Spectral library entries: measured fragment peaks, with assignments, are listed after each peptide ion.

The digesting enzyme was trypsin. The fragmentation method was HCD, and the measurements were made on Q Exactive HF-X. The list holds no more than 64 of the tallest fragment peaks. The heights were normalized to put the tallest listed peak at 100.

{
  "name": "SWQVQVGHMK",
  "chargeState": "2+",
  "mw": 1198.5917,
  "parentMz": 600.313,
  "mz": [101.07, 102.06, 104.05, 110.07, 115.05, 129.10, 132.08, 147.11, 155.08, 173.09, 175.12, 183.11, 187.07, 187.09, 197.13, 200.14, 201.09, 215.14, 225.10, 228.14, 243.14, 246.13, 246.16, 274.12, 278.16, 298.11, 300.94, 314.18, 316.12, 340.17, 342.21, 374.22, 390.73, 402.18, 415.22, 434.25, 454.75, 455.24, 472.24, 501.26, 520.28, 544.33, 571.31, 585.80, 641.31, 643.40, 650.32, 678.83, 681.36, 682.34, 699.37, 734.35, 743.35, 780.46, 798.44, 799.89, 867.49, 908.49, 909.48, 926.50, 971.54, 982.52, 1039.54, 1170.59],
  "rel_int": [41.63, 25.17, 8.92, 12.77, 15.04, 12.12, 18.68, 13.16, 16.74, 72.12, 15.65, 8.51, 9.57, 25.24, 8.44, 26.34, 100.00, 31.79, 7.50, 13.39, 21.46, 93.90, 10.47, 66.02, 13.22, 9.62, 7.82, 15.14, 12.73, 7.60, 11.22, 14.45, 10.97, 28.47, 12.65, 12.30, 21.81, 18.03, 32.20, 8.45, 24.50, 76.17, 24.69, 34.13, 8.03, 43.07, 8.97, 54.20, 9.75, 19.07, 27.34, 29.76, 33.47, 19.35, 59.38, 14.79, 22.08, 8.39, 29.03, 50.73, 13.40, 7.50, 26.00, 11.33],
  "ion": ["immonium Q", "", "immonium M", "immonium H", "", "y1-H2O", "", "y1", "", "", "", "", "", "", "", "", "", "", "", "", "", "a2", "", "b2", "y2", "", "", "", "", "", "", "", "", "b3", "y3", "", "", "y8-NH3++", "y4", "b4", "", "", "y5", "", "", "", "", "", "", "y6-NH3", "y6", "", "", "", "y7", "", "", "", "y8-NH3", "y8", "", "", "", ""]
}
Confidence: confident

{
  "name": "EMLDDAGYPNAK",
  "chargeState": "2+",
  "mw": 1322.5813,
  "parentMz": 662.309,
  "mz": [102.06, 104.05, 110.07, 120.08, 129.10, 130.09, 136.06, 136.08, 147.11, 167.08, 175.12, 183.12, 185.09, 187.07, 200.14, 201.13, 212.11, 215.09, 217.14, 218.15, 227.12, 229.12, 231.06, 233.10, 243.08, 261.09, 283.14, 300.93, 315.17, 326.14, 328.17, 332.20, 344.15, 356.17, 359.12, 374.18, 385.16, 403.17, 411.24, 412.22, 415.19, 425.19, 429.25, 471.20, 498.25, 503.23, 522.19, 568.22, 586.23, 592.32, 605.31, 615.35, 635.28, 644.35, 645.37, 649.34, 657.26, 714.29, 720.38, 835.41, 932.42, 950.43, 1063.52, 1112.55],
  "rel_int": [4.03, 2.53, 2.25, 4.55, 8.49, 3.33, 1.99, 4.74, 8.48, 16.76, 2.99, 2.60, 26.86, 1.96, 2.33, 7.90, 7.22, 5.50, 4.79, 7.43, 3.61, 17.13, 2.22, 50.78, 10.33, 38.13, 10.28, 2.76, 2.73, 3.58, 4.80, 5.02, 16.65, 13.44, 3.44, 2.19, 4.93, 4.45, 4.41, 11.13, 2.76, 5.15, 100.00, 6.34, 2.30, 2.14, 2.05, 2.20, 6.84, 11.29, 4.47, 2.28, 2.14, 5.16, 4.60, 34.08, 3.19, 3.79, 25.27, 26.25, 2.91, 40.01, 22.40, 2.07],
  "ion": ["a1", "immonium M", "", "", "y1-H2O", "y1-NH3", "", "immonium Y", "y1", "", "", "", "", "DA internal", "y2-H2O", "y2-NH3", "PN internal", "", "", "y2", "", "LD internal", "DD internal", "a2", "b2-H2O", "b2", "PNA internal", "", "y3-NH3", "", "", "y3", "LDD internal", "b3-H2O", "DDAG internal", "b3", "", "", "y4-H2O", "y4-NH3", "LDDA internal", "", "y4", "b4-H2O", "", "", "", "", "b5-H2O", "y5", "", "", "", "", "", "y6", "b6-H2O", "b7-H2O", "y7", "y8", "y9-H2O", "y9", "y10", ""]
}
Confidence: confident

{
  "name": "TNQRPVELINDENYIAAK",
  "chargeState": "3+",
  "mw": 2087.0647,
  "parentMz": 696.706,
  "mz": [101.07, 102.06, 129.07, 129.10, 130.09, 136.08, 147.11, 169.14, 186.09, 187.11, 197.13, 199.18, 215.11, 215.14, 216.10, 218.15, 227.18, 228.14, 230.08, 230.12, 242.15, 258.11, 289.19, 326.18, 340.26, 359.12, 402.28, 413.22, 455.77, 460.75, 461.25, 468.33, 469.76, 500.26, 539.29, 565.34, 583.29, 610.34, 636.23, 668.41, 679.39, 766.42, 806.37, 807.37, 808.43, 820.38, 825.43, 881.45, 905.45, 910.52, 920.47, 921.48, 923.46, 937.51, 938.52, 994.53, 1020.48, 1023.62, 1037.50, 1048.47, 1051.61, 1052.63, 1150.59, 1166.59],
  "rel_int": [9.00, 8.56, 13.38, 12.66, 7.76, 8.10, 19.91, 7.77, 8.28, 23.85, 10.06, 25.42, 16.26, 10.17, 15.66, 16.06, 28.88, 7.98, 6.83, 16.27, 6.92, 15.03, 37.16, 8.81, 8.20, 6.40, 16.74, 33.37, 15.71, 8.29, 12.16, 7.61, 44.48, 13.57, 6.65, 10.91, 6.30, 6.26, 9.13, 9.63, 20.78, 8.64, 12.72, 13.10, 23.41, 6.64, 81.74, 16.00, 9.95, 10.80, 7.92, 7.20, 29.59, 6.49, 100.00, 16.33, 19.37, 6.71, 77.05, 8.10, 17.60, 9.27, 11.15, 6.37],
  "ion": ["immonium Q", "immonium E", "", "y1-H2O", "y1-NH3", "immonium Y", "y1", "PV-CO internal", "", "", "PV internal", "LI-CO internal", "", "", "b2", "y2", "LI internal", "IN internal", "ND internal", "", "", "", "y3", "PVE internal", "", "NDE internal", "y4", "b7++", "", "b8-H2O++", "b8-NH3++", "", "b8++", "b4", "", "y5", "", "", "", "", "y6", "", "", "", "y7", "", "b7", "", "y8-H2O", "a8", "", "", "y8", "", "b8", "", "y9-NH3", "", "y9", "", "b9", "", "y10", ""]
}
Confidence: confident